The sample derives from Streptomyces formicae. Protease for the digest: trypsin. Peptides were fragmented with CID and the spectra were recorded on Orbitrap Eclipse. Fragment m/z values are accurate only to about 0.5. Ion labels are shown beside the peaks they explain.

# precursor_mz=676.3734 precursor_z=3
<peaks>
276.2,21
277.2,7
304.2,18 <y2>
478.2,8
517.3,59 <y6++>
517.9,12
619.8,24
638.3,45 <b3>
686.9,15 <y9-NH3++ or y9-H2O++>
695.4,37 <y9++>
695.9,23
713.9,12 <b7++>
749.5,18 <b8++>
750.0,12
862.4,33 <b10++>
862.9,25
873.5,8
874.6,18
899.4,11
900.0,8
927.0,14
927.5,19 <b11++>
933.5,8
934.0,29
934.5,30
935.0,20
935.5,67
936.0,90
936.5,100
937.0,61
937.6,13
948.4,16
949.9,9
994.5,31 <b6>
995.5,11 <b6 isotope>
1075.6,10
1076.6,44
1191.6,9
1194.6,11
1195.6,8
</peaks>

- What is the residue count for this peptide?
  Peptide length = 12 residues.

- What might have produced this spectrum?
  {"(tmtpro)-AFDQIDK(tmtpro)APEER": 0.99}

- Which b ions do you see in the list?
  b3, b6, b7, b8, b10 and b11.